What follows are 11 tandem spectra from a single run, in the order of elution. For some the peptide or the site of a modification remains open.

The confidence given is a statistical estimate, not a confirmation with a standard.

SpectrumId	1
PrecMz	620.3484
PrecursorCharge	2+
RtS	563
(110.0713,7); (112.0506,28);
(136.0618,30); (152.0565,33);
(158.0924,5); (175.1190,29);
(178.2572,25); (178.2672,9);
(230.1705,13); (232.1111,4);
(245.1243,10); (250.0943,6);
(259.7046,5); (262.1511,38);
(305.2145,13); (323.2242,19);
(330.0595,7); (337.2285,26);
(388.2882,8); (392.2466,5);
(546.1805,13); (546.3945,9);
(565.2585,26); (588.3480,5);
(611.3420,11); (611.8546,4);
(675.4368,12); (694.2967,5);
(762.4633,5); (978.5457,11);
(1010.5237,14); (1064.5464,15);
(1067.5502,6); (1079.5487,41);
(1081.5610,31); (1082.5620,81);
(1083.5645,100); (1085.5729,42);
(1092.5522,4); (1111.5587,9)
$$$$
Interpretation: [+304.2071]-KLESSESR, 0.45; or K[+304.2071]LESSESR, 0.30
Localization is not certain.
Assignments for the first candidate:
m/z 262.1511: y_2
m/z 175.1190: y_1
m/z 565.2585: y_5
m/z 305.2145: tag ion
m/z 675.4368: b_3
m/z 978.5457: b_6
m/z 611.3420: prec-18^2
m/z 245.1243: y_2-17
m/z 546.3945: b_2
m/z 762.4633: b_4
m/z 694.2967: y_6
m/z 158.0924: y_1-17

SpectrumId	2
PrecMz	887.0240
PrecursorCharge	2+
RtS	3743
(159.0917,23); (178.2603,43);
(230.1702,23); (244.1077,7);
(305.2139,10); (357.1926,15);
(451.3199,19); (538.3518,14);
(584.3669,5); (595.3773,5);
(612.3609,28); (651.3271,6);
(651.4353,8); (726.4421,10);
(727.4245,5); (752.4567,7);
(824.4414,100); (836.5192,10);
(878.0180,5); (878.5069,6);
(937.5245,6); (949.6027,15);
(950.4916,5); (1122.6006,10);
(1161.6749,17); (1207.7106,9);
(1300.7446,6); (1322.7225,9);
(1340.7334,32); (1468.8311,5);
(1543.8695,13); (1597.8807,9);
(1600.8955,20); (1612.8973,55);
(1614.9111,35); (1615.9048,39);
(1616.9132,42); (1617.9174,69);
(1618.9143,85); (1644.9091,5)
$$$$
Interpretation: LGWVRPDLGQLSK[+304.2071], 0.99
Assignments:
m/z 824.4414: b_7
m/z 612.3609: b_5
m/z 159.0917: imm W
m/z 451.3199: y_1
m/z 1161.6749: y_8
m/z 949.6027: y_6
m/z 357.1926: b_3
m/z 538.3518: y_2
m/z 305.2139: tag ion
m/z 836.5192: y_5
m/z 1122.6006: b_10
m/z 1322.7225: b_12
m/z 651.4353: y_3
m/z 937.5245: b_8
m/z 1300.7446: y_9-17
m/z 878.5069: prec-17^2
m/z 584.3669: a_5
m/z 878.0180: prec-18^2

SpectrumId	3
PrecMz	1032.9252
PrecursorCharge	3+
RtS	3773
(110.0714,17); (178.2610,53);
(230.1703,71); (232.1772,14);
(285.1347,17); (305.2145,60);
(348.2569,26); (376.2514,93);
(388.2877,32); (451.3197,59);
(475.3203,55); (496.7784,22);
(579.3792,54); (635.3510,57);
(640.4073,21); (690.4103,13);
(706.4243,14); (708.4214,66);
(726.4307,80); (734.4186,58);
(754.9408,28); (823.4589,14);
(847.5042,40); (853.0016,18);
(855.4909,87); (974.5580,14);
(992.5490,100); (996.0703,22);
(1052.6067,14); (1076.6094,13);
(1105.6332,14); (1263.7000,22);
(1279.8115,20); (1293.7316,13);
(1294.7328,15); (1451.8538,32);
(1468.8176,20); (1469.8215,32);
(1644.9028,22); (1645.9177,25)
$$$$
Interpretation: [+304.2071]-AVC[+57.0215]VLK[+304.2071]GDGPVQGTIHFEQK[+304.2071] as its M+1 isotope, 0.99
Assignments:
m/z 992.5490: y_5
m/z 376.2514: b_1
m/z 855.4909: y_4
m/z 726.4307: b_8^2
m/z 708.4214: y_3
m/z 305.2145: tag ion
m/z 451.3197: y_1
m/z 734.4186: b_4
m/z 635.3510: b_3
m/z 475.3203: b_2
m/z 579.3792: y_2
m/z 847.5042: b_5
m/z 1451.8538: b_8
m/z 754.9408: b_9^2
m/z 348.2569: a_1
m/z 1645.9177: y_12 iso1
m/z 496.7784: y_5^2
m/z 996.0703: b_14^2
m/z 1263.7000: y_8
m/z 1644.9028: y_12
m/z 640.4073: b_6^2
m/z 1279.8115: b_6
m/z 853.0016: b_11^2
m/z 110.0714: imm H
m/z 285.1347: int(HF)
m/z 1105.6332: y_6
m/z 1052.6067: b_15^2
m/z 706.4243: a_4
m/z 690.4103: y_3-18

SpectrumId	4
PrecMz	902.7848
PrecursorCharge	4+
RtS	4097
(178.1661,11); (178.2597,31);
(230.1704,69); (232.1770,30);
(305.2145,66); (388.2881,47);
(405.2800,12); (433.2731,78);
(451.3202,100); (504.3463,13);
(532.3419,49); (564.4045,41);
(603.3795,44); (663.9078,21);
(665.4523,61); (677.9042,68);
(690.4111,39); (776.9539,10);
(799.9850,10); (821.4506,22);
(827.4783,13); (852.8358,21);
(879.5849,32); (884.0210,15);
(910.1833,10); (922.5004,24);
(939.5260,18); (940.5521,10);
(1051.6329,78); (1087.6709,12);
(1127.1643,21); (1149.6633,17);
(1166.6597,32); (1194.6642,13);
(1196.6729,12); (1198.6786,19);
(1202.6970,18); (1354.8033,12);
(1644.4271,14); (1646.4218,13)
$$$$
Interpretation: [+304.2071]-QVASMTK[+304.2071]PTTIIEK[+304.2071]N[+0.9840]GDTITIK[+304.2071] as its M+1 isotope, 0.90
Assignments:
m/z 451.3202: y_1
m/z 1051.6329: y_7
m/z 433.2731: b_1
m/z 677.9042: b_7^2
m/z 305.2145: tag ion
m/z 665.4523: y_3
m/z 532.3419: b_2
m/z 603.3795: b_3
m/z 564.4045: y_2
m/z 690.4111: b_4
m/z 1166.6597: y_8
m/z 879.5849: y_5
m/z 922.5004: b_6
m/z 821.4506: b_5
m/z 1127.1643: y_15^2
m/z 852.8358: b_15^3
m/z 884.0210: b_11^2
m/z 504.3463: a_2
m/z 827.4783: b_10^2
m/z 1354.8033: b_7
m/z 405.2800: a_1
m/z 776.9539: b_9^2
m/z 910.1833: b_17^3
m/z 799.9850: y_9^2

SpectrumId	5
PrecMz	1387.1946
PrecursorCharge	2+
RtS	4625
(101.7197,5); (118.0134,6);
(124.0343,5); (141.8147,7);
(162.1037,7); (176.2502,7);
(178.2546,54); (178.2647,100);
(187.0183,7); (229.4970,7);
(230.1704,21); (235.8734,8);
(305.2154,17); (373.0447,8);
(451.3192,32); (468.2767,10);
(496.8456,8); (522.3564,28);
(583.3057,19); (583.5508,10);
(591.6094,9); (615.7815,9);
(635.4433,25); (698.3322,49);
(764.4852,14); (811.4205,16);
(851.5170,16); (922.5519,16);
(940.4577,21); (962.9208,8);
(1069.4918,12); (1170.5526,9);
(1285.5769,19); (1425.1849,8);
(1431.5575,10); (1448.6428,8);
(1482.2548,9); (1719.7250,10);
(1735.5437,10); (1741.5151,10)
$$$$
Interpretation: [+304.2071]-YDDIEETN[+0.9840]YFQQASELAK[+304.2071], 0.90
Assignments:
m/z 698.3322: b_3
m/z 451.3192: y_1
m/z 522.3564: y_2
m/z 635.4433: y_3
m/z 940.4577: b_5
m/z 1285.5769: b_8
m/z 583.3057: b_2
m/z 305.2154: tag ion
m/z 811.4205: b_4
m/z 922.5519: y_6
m/z 851.5170: y_5
m/z 764.4852: y_4
m/z 1069.4918: b_6
m/z 468.2767: b_1
m/z 1170.5526: b_7
m/z 1448.6428: b_9

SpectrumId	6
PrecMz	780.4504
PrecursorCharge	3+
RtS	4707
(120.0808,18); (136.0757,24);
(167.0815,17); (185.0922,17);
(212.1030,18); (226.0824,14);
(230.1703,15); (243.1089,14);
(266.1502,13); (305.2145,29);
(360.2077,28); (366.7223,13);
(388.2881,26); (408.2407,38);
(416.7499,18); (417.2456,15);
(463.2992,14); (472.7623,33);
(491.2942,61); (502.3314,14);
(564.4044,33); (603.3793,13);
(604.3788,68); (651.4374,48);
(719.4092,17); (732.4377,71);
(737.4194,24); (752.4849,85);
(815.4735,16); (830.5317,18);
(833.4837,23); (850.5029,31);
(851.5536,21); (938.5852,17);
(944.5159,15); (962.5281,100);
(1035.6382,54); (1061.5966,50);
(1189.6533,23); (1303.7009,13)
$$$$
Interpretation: [+304.2071]-WLQTEVQNPSVTSK[+304.2071]I as its M+1 isotope, 0.99
Assignments:
m/z 962.5281: b_5
m/z 752.4849: y_4
m/z 732.4377: b_3
m/z 604.3788: b_2
m/z 491.2942: b_1
m/z 1035.6382: y_7
m/z 1061.5966: b_6
m/z 651.4374: y_3
m/z 564.4044: y_2
m/z 305.2145: tag ion
m/z 833.4837: b_4
m/z 1189.6533: b_7
m/z 851.5536: y_5
m/z 212.1030: int(NP)
m/z 185.0922: int(PS)
m/z 167.0815: int(PS-18)
m/z 938.5852: y_6
m/z 815.4735: b_4-18
m/z 944.5159: b_5-18
m/z 243.1089: int(QN)
m/z 463.2992: a_1
m/z 1303.7009: b_8

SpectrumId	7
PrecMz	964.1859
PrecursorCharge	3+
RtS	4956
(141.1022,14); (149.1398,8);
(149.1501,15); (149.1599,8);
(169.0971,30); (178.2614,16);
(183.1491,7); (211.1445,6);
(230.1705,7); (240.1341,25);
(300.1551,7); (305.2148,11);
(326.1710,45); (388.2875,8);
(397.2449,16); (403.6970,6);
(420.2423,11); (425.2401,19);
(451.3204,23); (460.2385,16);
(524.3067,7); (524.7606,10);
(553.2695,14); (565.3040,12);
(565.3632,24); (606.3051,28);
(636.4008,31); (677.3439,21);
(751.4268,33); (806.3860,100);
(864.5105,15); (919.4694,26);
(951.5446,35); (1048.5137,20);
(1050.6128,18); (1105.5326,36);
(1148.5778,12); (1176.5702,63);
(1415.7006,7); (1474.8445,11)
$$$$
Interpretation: [+304.2071]-DADAEIEGAPAAPLDVVSLDANK[+304.2071] as its M+1 isotope, 0.99
Assignments:
m/z 806.3860: b_5
m/z 1176.5702: b_9
m/z 326.1710: int(PLD)
m/z 1105.5326: b_8
m/z 951.5446: y_6
m/z 751.4268: y_4
m/z 636.4008: y_3
m/z 169.0971: int(AP)
m/z 606.3051: b_3
m/z 919.4694: b_6
m/z 240.1341: int(APA)
m/z 565.3632: y_2
m/z 451.3204: y_1
m/z 677.3439: b_4
m/z 1048.5137: b_7
m/z 425.2401: int(PLDV)
m/z 1050.6128: y_7
m/z 864.5105: y_5
m/z 141.1022: int(AP-28)
m/z 1148.5778: a_9
m/z 305.2148: tag ion
m/z 1474.8445: y_11
m/z 420.2423: b_1
m/z 183.1491: int(PL-28)
m/z 524.3067: int(PLDVV)
m/z 1415.7006: b_12
m/z 300.1551: int(IEG)
m/z 211.1445: int(PL)

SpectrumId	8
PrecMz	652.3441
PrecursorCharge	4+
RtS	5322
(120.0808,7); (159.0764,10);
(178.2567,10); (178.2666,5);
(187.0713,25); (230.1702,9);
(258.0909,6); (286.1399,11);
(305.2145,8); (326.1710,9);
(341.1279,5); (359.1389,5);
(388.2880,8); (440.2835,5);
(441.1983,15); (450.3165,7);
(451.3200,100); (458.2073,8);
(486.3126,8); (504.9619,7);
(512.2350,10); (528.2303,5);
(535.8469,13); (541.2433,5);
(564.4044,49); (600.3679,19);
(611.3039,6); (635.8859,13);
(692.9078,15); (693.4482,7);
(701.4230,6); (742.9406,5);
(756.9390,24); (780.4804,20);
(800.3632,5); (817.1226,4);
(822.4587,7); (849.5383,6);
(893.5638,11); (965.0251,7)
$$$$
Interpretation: GEVPC[+57.0215]TVTTASPLDDAVLSELK[+304.2071], 0.90
Assignments:
m/z 451.3200: y_1
m/z 564.4044: y_2
m/z 187.0713: b_2
m/z 780.4804: y_4
m/z 441.1983: int(PLDD)
m/z 893.5638: y_5
m/z 286.1399: b_3
m/z 512.2350: int(PLDDA)
m/z 159.0764: a_2
m/z 326.1710: int(EVP)
m/z 305.2145: tag ion
m/z 458.2073: int(VPC[+57.0215]T)
m/z 822.4587: y_13-18^2
m/z 693.4482: y_3
m/z 611.3039: int(PLDDAV)
m/z 258.0909: int(PC[+57.0215])
m/z 359.1389: int(PC[+57.0215]T)
m/z 341.1279: int(PC[+57.0215]T-18)

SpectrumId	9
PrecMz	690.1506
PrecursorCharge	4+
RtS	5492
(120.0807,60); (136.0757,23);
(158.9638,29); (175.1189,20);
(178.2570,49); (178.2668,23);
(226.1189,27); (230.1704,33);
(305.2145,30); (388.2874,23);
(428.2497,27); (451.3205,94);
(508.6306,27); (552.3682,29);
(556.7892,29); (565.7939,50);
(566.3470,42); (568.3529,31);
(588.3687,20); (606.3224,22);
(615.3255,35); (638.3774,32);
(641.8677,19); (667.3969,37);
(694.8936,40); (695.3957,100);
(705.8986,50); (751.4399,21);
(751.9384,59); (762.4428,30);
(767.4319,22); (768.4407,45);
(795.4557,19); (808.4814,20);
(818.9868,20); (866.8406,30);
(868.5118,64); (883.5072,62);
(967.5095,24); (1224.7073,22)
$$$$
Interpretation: [+304.2071]-RQ[+0.9840]ATTIIADNIIFLSDQTK[+304.2071], 0.40; or [+304.2071]-RQATTIIADNIIFLSDQTK[+304.2071] as its M+1 isotope, 0.25; or [+304.2071]-RQATTIIADN[+0.9840]IIFLSDQTK[+304.2071], 0.05
The extra dalton could be deamidation or an isotope peak.
Assignments for the first candidate:
m/z 695.3957: b_10^2
m/z 451.3205: y_1
m/z 120.0807: imm F
m/z 751.9384: b_11^2
m/z 638.3774: b_9^2
m/z 762.4428: b_4
m/z 305.2145: tag ion
m/z 552.3682: y_2
m/z 808.4814: b_12^2
m/z 795.4557: y_4

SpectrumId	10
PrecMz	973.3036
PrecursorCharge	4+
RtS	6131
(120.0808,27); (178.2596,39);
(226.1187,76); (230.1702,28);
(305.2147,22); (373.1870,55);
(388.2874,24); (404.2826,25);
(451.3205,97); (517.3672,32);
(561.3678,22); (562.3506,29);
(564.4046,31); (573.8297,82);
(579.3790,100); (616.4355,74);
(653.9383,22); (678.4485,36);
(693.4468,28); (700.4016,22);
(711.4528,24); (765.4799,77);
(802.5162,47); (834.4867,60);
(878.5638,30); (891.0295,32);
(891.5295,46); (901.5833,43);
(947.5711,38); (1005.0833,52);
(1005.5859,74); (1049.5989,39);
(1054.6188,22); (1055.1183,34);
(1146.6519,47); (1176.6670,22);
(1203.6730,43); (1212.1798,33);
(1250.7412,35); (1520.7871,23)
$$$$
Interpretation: [+304.2071]-KAGLSLK[+304.2071]DMDLIDVNEAFAPQFLSVQK[+304.2071], 0.90; or K[+304.2071]AGLSLK[+304.2071]DMDLIDVNEAFAPQFLSVQK[+304.2071], 0.05
Localization is not certain.
Assignments for the first candidate:
m/z 579.3790: y_2
m/z 451.3205: y_1
m/z 765.4799: y_4
m/z 226.1187: int(PQ)
m/z 1005.5859: b_13^2 iso1
m/z 834.4867: b_10^2
m/z 373.1870: int(PQF)
m/z 1005.0833: b_13^2
m/z 891.5295: b_11^2 iso1
m/z 947.5711: b_12^2
m/z 678.4485: y_3
m/z 1250.7412: y_8
m/z 1055.1183: b_14^2 iso1
m/z 891.0295: b_11^2
m/z 878.5638: y_5
m/z 562.3506: y_2-17
m/z 120.0808: imm F
m/z 711.4528: b_8^2
m/z 561.3678: b_3
m/z 1054.6188: b_14^2
m/z 653.9383: b_7^2
m/z 305.2147: tag ion

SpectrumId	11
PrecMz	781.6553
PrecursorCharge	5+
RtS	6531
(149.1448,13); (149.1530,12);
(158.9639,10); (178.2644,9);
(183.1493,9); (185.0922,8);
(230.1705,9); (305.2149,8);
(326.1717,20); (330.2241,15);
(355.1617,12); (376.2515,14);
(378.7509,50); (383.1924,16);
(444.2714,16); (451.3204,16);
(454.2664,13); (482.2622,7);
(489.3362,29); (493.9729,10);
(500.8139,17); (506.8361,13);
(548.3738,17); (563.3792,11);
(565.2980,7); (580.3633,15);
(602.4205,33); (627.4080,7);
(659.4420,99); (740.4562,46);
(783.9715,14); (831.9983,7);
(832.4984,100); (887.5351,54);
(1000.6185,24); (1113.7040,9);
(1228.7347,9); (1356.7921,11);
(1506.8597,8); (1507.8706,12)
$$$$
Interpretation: [+304.2071]-AILGPMLLDQPLDGVTTSLPSPEQLK[+304.2071]EK[+304.2071] as its M+1 isotope, 0.99
Assignments:
m/z 832.4984: y_9^2
m/z 659.4420: b_4
m/z 887.5351: b_6
m/z 740.4562: y_7^2
m/z 602.4205: b_3
m/z 489.3362: b_2
m/z 1000.6185: b_7
m/z 326.1717: int(PLD)
m/z 451.3204: y_1
m/z 383.1924: int(PLDG)
m/z 580.3633: y_2
m/z 783.9715: y_8^2
m/z 376.2515: b_1
m/z 506.8361: y_3^2
m/z 355.1617: int(PEQ)
m/z 563.3792: y_4^2
m/z 1356.7921: b_10
m/z 493.9729: y_7^3
m/z 1113.7040: b_8
m/z 1228.7347: b_9
m/z 185.0922: int(PS)
m/z 305.2149: tag ion
m/z 482.2622: int(PLDGV)
m/z 627.4080: y_5^2

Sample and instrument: Biological source: Mus musculus. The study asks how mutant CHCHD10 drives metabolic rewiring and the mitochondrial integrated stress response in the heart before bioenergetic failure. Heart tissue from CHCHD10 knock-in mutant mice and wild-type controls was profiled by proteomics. Recorded for this sample: material: heart. Proteolysis: trypsin. Spectra were acquired by HCD fragmentation; the instrument was Orbitrap Fusion Lumos.